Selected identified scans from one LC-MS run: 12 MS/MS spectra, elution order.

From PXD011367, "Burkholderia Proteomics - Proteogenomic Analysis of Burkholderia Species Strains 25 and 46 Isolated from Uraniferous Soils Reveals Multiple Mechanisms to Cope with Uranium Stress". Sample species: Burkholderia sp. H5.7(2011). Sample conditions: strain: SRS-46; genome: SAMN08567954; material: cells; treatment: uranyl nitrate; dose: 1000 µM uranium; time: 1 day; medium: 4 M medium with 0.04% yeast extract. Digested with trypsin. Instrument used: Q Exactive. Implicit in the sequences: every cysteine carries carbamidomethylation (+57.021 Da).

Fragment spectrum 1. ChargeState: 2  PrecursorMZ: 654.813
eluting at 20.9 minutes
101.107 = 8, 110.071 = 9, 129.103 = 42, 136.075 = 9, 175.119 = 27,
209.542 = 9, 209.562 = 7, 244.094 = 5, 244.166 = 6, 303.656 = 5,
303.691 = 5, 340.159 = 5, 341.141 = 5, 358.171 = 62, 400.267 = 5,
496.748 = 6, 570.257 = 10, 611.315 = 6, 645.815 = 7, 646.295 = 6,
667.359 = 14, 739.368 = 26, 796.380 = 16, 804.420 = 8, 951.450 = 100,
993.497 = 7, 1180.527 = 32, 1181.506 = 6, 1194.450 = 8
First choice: KGGDPDQSYVSR
Match probability: 0.90
Molecular formula: C54H85N17O21; Calculated mass: 1307.6106 Da; Bonds covered: 5 of 11
Annotation: y8 = 951.45, b4 = 358.17, y11 = 1180.53, y1 = 175.12, y6 = 739.37, b6 = 570.26, imm Y = 136.08, a1 = 101.11, precursor-H2O++ = 645.82, y5 = 611.32, precursor-NH3++ = 646.30, int. DQ = 244.09, b4-NH3 = 341.14, b4-H2O = 340.16

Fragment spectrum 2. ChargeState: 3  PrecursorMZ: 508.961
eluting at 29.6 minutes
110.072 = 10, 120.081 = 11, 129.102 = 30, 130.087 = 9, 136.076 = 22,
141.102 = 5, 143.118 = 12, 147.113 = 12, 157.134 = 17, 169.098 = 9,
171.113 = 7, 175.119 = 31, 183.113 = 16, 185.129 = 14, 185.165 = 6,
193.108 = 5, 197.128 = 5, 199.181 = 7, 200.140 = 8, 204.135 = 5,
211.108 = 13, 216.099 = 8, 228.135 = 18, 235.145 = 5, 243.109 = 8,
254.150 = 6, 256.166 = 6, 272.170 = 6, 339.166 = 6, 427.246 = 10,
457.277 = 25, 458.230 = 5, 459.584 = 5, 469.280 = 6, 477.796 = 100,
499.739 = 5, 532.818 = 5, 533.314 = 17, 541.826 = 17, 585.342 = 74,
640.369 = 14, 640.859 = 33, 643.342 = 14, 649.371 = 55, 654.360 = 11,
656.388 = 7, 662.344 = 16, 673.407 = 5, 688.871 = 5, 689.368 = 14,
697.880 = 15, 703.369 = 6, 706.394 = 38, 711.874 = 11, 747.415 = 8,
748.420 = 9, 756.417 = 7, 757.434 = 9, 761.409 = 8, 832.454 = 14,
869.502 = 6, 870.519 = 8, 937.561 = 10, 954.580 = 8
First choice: LNQSQPAISAALRR
Match probability: 0.99
Molecular formula: C64H113N23O20; Calculated mass: 1523.8532 Da; Bonds covered: 7 of 13
Annotation: y9++ = 477.80, y11++ = 585.34, y12++ = 649.37, y13++ = 706.39, y12-NH3++ = 640.86, y1 = 175.12, b2 = 228.14, y10++ = 541.83, int. AI-CO = 157.13, y10-NH3++ = 533.31, y13-NH3++ = 697.88, int. AI = 185.13, y12-H2O++ = 640.37, b2-NH3 = 211.11, y9-NH3 = 937.56, int. PA = 169.10, y9 = 954.58, int. NQ = 243.11, a2 = 200.14, int. QS = 216.10, y6-NH3 = 656.39, int. AAL = 256.17, b3-NH3 = 339.17, y9-NH3++ = 469.28, y10-H2O++ = 532.82, int. PA-CO = 141.10, y6 = 673.41

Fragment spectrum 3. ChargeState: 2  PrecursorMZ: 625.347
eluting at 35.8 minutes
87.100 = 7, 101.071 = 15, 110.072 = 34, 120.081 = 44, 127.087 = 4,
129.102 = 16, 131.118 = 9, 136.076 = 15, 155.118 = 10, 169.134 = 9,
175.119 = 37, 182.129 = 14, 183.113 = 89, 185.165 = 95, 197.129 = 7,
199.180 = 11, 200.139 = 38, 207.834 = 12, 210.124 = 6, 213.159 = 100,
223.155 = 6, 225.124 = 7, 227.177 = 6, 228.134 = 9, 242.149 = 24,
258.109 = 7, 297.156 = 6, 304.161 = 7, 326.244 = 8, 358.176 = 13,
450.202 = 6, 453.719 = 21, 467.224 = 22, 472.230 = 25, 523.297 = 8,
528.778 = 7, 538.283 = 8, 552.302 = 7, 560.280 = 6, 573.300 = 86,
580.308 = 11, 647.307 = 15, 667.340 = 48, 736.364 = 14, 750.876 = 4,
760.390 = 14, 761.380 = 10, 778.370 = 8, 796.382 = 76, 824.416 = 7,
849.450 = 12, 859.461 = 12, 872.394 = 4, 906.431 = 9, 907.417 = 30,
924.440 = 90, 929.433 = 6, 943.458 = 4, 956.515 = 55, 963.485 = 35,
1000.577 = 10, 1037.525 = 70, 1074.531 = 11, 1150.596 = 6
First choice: VLIQESIYER
Match probability: 0.99
Molecular formula: C56H92N14O18; Calculated mass: 1248.6714 Da; Bonds covered: 8 of 9
Annotation: b2 = 213.16, a2 = 185.17, y7 = 924.44, y6 = 796.38, y8 = 1037.53, y5 = 667.34, y1 = 175.12, y7-NH3 = 907.42, int. IQ = 242.15, y3 = 467.22, y7-H2O++ = 453.72, imm Y = 136.08, imm Q = 101.07, int. LI-CO = 199.18, y4 = 580.31, y7-H2O = 906.43, b3 = 326.24, y6-H2O = 778.37, y2 = 304.16, int. QE = 258.11, y3-NH3 = 450.20, int. LI = 227.18
Further peaks fit a co-eluting peptide: QVFAYATHPVLSGGAAER/3 at m/z 625.32, with b2 = 228.13, y6 = 560.28, y7 = 647.31, y8 = 760.39, y9 = 859.46, y10 = 956.52

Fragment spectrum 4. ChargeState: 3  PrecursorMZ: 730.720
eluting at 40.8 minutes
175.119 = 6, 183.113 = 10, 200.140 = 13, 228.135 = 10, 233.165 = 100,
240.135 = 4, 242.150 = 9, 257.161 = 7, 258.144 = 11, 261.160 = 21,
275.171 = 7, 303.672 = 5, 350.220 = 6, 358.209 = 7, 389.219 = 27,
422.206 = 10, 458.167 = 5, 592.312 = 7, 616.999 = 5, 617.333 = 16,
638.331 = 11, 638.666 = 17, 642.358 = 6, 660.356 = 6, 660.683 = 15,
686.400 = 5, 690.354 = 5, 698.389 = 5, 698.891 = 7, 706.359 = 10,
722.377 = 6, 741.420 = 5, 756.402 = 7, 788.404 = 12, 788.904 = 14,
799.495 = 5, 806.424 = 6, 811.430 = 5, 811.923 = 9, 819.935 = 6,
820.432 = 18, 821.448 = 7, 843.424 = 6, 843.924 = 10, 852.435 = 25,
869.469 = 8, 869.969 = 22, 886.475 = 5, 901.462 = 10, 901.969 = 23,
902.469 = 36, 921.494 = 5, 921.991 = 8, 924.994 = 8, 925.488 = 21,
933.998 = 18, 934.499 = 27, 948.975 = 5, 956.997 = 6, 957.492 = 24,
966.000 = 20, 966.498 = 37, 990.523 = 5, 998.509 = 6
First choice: FIQVQDQVGRDVVNGLM(+15.99)QK
Match probability: 0.90
Molecular formula: C94H156N28O30S; Calculated mass: 2189.1263 Da; Bonds covered: 6 of 18
Annotation: a2 = 233.17, b3 = 389.22, b2 = 261.16, y7-NH3 = 788.40, y2-NH3 = 258.14, y6 = 706.36, y3 = 422.21, y15-NH3++ M+1 = 843.92, y16++ = 901.46, y16-CH4SO++ = 869.47, y5 = 592.31, y2 = 275.17, y3-CH4SO = 358.21, y2-H2O = 257.16, y6-CH4SO = 642.36, y15-NH3++ = 843.42, y7-CH4SO = 741.42

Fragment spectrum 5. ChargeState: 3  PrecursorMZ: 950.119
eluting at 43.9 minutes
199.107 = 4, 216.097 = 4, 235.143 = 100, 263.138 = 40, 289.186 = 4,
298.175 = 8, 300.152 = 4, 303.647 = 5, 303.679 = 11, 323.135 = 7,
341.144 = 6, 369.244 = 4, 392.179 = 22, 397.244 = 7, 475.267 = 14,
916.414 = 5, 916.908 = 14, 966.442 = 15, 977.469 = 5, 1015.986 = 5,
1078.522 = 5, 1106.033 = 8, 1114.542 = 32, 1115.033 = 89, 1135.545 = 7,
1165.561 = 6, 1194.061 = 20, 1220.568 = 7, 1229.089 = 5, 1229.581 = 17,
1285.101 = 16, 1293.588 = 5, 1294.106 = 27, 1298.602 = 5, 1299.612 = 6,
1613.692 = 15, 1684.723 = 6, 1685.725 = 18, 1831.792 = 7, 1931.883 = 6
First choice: YIDAGTPTVVFAGEEYGTGSSRDWAAK
Match probability: 0.90
Molecular formula: C127H186N32O43; Calculated mass: 2847.3352 Da; Bonds covered: 11 of 26
Annotation: y21++ = 1114.54, b3 = 392.18, y15 = 1613.69, y4 = 475.27, int. PTV = 298.18, y21-NH3++ = 1106.03, int. PTVV = 397.24, y17 = 1831.79, y24-NH3++ = 1220.57, y11 = 1135.55, y12 M+1 = 1299.61, y16 = 1684.72, y12 = 1298.60, y24++ = 1229.09, y17++ = 916.41, y10 = 1078.52, y9 = 977.47, int. IDA = 300.15, int. GTG = 216.10, y3 = 289.19

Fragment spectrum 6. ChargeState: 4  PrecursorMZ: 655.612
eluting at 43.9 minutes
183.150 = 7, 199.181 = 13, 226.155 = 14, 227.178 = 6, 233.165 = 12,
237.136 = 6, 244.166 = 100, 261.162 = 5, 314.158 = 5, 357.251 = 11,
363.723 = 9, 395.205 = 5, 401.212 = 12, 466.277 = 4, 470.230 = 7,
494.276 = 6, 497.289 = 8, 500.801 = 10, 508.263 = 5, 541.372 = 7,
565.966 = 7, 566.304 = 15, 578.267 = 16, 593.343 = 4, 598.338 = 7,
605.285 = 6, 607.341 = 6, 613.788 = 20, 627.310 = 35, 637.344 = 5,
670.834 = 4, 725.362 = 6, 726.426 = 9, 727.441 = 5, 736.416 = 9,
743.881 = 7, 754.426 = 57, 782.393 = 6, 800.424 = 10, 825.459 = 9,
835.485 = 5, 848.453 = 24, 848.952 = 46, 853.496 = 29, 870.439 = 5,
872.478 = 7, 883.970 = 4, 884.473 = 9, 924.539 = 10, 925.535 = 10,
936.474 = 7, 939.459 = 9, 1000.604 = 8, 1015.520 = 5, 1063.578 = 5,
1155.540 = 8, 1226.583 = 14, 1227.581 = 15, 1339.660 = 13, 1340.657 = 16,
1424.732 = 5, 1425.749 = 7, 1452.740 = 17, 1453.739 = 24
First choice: FIVHTGVVAPLDRENVDTDAIIPK
Match probability: 0.90
Molecular formula: C118H191N31O36; Calculated mass: 2618.4068 Da; Bonds covered: 10 of 23
Annotation: y2 = 244.17, b7 = 754.43, y15++ M+1 = 848.95, b8 = 853.50, y15++ = 848.45, y2-H2O = 226.16, a2 = 233.17, y3 = 357.25, b9 M+1 = 925.54, b9 = 924.54, b7-H2O = 736.42, y16++ M+1 = 884.47, b4 = 497.29, y5 = 541.37, b5 = 598.34, y8 = 872.48, y15+++ = 565.97, int. PLDREN = 725.36, b6-H2O = 637.34, int. VHTG = 395.21, b2 = 261.16, b8-H2O = 835.49, y16++ = 883.97

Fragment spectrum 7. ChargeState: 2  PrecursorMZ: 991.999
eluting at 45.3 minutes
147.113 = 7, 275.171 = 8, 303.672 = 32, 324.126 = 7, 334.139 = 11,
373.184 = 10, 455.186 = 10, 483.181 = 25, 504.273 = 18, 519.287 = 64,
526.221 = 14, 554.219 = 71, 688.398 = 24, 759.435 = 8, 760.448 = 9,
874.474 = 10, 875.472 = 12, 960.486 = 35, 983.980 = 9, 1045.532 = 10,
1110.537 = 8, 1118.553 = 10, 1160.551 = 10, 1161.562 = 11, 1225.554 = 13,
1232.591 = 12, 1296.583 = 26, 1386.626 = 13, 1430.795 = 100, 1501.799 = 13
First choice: KLFDALADGGEVTM(+15.99)PFQK
Match probability: 0.90
Molecular formula: C89H139N21O28S; Calculated mass: 1981.9819 Da; Bonds covered: 7 of 17
Annotation: y4 = 519.29, b6 = 688.40, b4 = 504.27, int. FDA = 334.14, y11-CH4SO M+1 = 1161.56, b8 = 874.47, y10-CH4SO = 1045.53, y11-CH4SO = 1160.55, int. PFQ = 373.18, b7 = 759.44, y2 = 275.17, y1 = 147.11

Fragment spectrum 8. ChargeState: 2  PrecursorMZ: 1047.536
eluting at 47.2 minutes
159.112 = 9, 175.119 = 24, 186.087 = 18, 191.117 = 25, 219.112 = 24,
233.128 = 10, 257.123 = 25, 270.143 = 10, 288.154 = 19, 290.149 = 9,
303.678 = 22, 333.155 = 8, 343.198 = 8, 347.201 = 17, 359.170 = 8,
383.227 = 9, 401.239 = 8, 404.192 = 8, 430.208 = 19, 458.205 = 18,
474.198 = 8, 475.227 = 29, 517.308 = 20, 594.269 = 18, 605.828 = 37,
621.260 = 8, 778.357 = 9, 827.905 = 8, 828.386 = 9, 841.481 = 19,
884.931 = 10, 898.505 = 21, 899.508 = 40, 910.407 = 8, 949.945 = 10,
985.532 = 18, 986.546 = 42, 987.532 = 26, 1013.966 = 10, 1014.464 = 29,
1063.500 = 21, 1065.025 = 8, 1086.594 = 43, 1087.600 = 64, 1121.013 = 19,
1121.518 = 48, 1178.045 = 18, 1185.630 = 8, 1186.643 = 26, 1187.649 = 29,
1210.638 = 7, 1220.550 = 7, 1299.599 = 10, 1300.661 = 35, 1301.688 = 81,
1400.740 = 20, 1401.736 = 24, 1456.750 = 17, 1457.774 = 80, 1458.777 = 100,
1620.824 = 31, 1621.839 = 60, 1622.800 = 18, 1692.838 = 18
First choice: AFANAYGVDVTSGPLNGLTAR
Match probability: 0.99
Molecular formula: C92H144N26O30; Calculated mass: 2093.0542 Da; Bonds covered: 14 of 20
Annotation: y11 = 1086.59, y13 = 1300.66, b5 = 475.23, a2 = 191.12, int. ANA = 257.12, y1 = 175.12, b2 = 219.11, y9 = 898.51, y5 = 517.31, int. VTS = 288.15, y8 = 841.48, b5-NH3 = 458.21, y10 = 985.53, y15 = 1456.75, y3 = 347.20, int. VTS-H2O = 270.14, b3 = 290.15, y12 = 1185.63, b4 = 404.19, b6-NH3 = 621.26, int. FAN = 333.16, int. GLTA = 343.20

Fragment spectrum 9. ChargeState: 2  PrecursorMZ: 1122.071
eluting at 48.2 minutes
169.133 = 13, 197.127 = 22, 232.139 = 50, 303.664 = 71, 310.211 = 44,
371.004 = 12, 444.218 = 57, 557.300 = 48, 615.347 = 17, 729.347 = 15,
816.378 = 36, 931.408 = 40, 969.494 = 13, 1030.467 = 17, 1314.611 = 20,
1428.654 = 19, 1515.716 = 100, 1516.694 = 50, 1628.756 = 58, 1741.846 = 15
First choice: AAYPVLLSNGNLVDSGDLPDGR
Match probability: 0.99
Molecular formula: C97H155N27O34; Calculated mass: 2242.1230 Da; Bonds covered: 13 of 21
Annotation: y15 = 1515.72, y16 = 1628.76, y4 = 444.22, y2 = 232.14, y5 = 557.30, int. PVL = 310.21, y9 = 931.41, y8 = 816.38, int. PV = 197.13, y13 = 1314.61, y14 = 1428.65, y10 = 1030.47, b6 = 615.35, y7 = 729.35, y17 = 1741.85, int. PV-CO = 169.13, y19++ = 969.49

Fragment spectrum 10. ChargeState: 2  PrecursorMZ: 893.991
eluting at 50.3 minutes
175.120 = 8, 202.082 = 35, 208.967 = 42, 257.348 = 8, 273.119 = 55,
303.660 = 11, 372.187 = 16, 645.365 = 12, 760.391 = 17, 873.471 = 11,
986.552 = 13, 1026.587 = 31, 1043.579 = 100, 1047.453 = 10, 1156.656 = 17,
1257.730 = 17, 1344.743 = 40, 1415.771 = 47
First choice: NSAVASTIGLLDLSAQAR
Match probability: 0.99
Molecular formula: C75H131N23O27; Calculated mass: 1785.9585 Da; Bonds covered: 11 of 17
Annotation: y10 = 1043.58, b3 = 273.12, y14 = 1415.77, y13 = 1344.74, b2 = 202.08, y7 = 760.39, y11 = 1156.66, b4 = 372.19, y9 = 986.55, y6 = 645.37, y8 = 873.47, y1 = 175.12

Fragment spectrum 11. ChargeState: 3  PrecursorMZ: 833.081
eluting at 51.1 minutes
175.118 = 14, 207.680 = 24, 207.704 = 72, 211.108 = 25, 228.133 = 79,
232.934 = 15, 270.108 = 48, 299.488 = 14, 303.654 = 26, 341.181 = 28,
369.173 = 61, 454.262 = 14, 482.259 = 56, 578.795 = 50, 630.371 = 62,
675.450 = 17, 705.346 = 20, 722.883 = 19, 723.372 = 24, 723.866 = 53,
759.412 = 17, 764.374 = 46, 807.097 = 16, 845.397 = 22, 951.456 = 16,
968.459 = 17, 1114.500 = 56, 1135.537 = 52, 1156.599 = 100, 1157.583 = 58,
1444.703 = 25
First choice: VQPGDVLVADMTDPNWEPVMKR
Match probability: 0.90
Molecular formula: C109H173N29O34S2; Calculated mass: 2496.2141 Da; Bonds covered: 7 of 21
Annotation: y9 = 1156.60, b2 = 228.13, y5 = 630.37, int. PGDV = 369.17, int. PGDVL = 482.26, y20++ = 1135.54, y9++ = 578.80, int. PGD = 270.11, b2-NH3 = 211.11, y14++ = 845.40, y6 = 759.41, y16++ = 951.46, y1 = 175.12

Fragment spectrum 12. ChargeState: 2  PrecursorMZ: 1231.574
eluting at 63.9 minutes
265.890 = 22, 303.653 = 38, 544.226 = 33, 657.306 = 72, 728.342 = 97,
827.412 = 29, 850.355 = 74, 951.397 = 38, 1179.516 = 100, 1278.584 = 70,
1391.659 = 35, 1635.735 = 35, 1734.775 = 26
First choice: DDLAELAVDELVDLTGMEEDAAK
Match probability: 0.90
Molecular formula: C103H168N24O43S; Calculated mass: 2461.1418 Da; Bonds covered: 9 of 22
Annotation: y11 = 1179.52, b7 = 728.34, y8 = 850.36, b6 = 657.31, y12 = 1278.58, y9 = 951.40, y13 = 1391.66, y15 = 1635.74, b5 = 544.23, b8 = 827.41